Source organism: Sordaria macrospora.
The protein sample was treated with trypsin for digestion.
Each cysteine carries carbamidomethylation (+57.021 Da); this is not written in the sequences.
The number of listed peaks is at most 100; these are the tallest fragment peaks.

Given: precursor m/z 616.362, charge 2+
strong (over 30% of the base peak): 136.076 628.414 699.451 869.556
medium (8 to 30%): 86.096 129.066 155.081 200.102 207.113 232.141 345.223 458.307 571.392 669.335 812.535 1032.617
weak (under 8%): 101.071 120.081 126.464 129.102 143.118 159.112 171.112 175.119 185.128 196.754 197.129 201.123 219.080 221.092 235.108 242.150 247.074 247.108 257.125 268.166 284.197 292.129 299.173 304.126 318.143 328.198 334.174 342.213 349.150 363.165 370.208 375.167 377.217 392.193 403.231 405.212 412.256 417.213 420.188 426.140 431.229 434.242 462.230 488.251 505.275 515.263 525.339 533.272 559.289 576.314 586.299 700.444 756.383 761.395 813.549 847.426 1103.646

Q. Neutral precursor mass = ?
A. 1230.709 Da [(m/z − 1.00728) × 2].

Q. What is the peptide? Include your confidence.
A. GAAYGLAGLILGR
Match confidence: high
Other contenders: nothing close

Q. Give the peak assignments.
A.
Imm-L/I 86.10
a2 101.07
b2 129.07
Imm-Y 136.08
internal-GL-CO 143.12
internal-GL 171.11
y1 175.12
internal-LA 185.13
b3 200.10
internal-AY-CO 207.11
internal-YG 221.09
y2 232.14
internal-AY 235.11
internal-GLA 242.15
internal-GLI 284.20
internal-AYG 292.13
internal-GLAG 299.17
y3-NH3 328.20
internal-YGL 334.17
y3 345.22
b4 363.17
a5 392.19
internal-AYGL 405.21
b5 420.19
y4 458.31
a6 505.28
b6-H2O 515.26
b6 533.27
y5 571.39
b7-H2O 586.30
y6 628.41
y7 699.45
y8 812.54
y9 869.56
y10 1032.62
y11 1103.65

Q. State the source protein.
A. eIF-2-alpha kinase activator GCN1 (SMACR_07644, A0A8S8ZWV6), residues 1391 to 1403.